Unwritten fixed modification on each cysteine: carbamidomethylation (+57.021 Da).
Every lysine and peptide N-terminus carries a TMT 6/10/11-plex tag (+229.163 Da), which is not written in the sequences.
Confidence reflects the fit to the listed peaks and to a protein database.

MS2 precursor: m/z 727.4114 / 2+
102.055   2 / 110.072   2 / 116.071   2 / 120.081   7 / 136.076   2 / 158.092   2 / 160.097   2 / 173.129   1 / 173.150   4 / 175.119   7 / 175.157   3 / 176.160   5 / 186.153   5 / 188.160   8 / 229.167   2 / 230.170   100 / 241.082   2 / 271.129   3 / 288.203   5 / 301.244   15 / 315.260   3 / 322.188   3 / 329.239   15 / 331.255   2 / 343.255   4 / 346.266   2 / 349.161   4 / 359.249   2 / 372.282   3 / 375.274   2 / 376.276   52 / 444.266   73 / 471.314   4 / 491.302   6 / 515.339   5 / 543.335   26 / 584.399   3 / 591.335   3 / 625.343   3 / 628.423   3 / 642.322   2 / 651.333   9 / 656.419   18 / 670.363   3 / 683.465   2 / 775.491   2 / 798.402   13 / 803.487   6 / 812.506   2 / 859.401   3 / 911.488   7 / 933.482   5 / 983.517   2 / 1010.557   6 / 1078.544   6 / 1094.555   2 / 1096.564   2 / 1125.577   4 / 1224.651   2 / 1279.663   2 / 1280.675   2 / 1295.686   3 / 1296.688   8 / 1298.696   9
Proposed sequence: VDVIFCDK
Confidence: 0.99
Monoisotopic mass: 1452.8052 Da
Error: +2.1 ppm
Explained intensity: 73%
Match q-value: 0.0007
From protein: Ubiquitin carboxyl-terminal hydrolase 7 (Usp7, Q6A4J8)
Residues: 795-802
Organism: Mus musculus
Measured neutral mass: 1452.808 Da
Ion assignments:
  376.28 y1
  491.30 y2
  651.33 y3
  798.40 y4
  911.49 y5
  1010.56 y6
  1125.58 y7
  329.24 b1
  444.27 b2
  543.34 b3
  656.42 b4
  803.49 b5
  1078.54 b7
  359.25 y1-NH3
  301.24 a1
  515.34 a3
  628.42 a4
  775.49 a5
  120.08 imm F
  230.17 tag ion

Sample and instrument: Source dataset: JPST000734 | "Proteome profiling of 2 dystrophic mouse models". The material is from Mus musculus. Conditions of this sample: strain: C57BL/6 background; material: tibialis anterior muscle; health: mixed: healthy and Duchenne muscular dystrophy models; time: 16 weeks of age; multiplexed genotypes: wild type, mdx, mdx52 (3 mice each); fraction: IEF fraction 28. Proteins were proteolysed with trypsin. Instrument used: Q Exactive. Fragmentation used: HCD.